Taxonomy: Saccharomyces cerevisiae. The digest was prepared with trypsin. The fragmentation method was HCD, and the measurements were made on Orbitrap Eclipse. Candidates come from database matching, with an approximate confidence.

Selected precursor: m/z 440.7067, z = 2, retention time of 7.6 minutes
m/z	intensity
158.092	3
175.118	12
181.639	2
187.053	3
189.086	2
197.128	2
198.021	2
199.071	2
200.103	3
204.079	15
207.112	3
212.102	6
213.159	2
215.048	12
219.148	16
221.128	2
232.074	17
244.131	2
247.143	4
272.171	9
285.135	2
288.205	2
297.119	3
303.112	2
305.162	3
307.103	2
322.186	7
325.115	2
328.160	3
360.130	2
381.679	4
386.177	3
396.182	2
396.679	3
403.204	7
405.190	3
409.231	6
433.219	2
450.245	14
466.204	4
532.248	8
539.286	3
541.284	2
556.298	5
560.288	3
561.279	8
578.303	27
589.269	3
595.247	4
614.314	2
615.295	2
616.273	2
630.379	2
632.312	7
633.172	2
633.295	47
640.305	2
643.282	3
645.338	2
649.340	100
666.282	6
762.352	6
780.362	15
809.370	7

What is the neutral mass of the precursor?
From (m/z − 1.00728) × 2 we get 879.399 Da.

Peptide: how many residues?
The peptide is 7 residues long.

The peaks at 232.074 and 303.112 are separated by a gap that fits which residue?
The peaks are 71.038 apart, matching alanine (A) with residue mass 71.037.

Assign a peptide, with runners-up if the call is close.
AC[+57.0215]AQQFR - confident

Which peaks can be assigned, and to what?
158.092 is y1-NH3; 175.118 is y1; 200.103 is int. AQ; 204.079 is a2; 232.074 is b2; 303.112 is b3; 305.162 is y2-NH3; 322.186 is y2; 328.160 is int. AQQ; 360.130 is int. C[+57.0215]AQ; 396.679 is y6-NH3^2; 405.190 is y6^2; 433.219 is y3-NH3; 450.245 is y3; 561.279 is y4-NH3; 578.303 is y4; 632.312 is y5-NH3; 649.340 is y5; 809.370 is y6
Likely also present: VFTENNR (2+, m/z 440.22): 247.143 is b2; 403.204 is y3; 532.248 is y4; 633.295 is y5; 780.362 is y6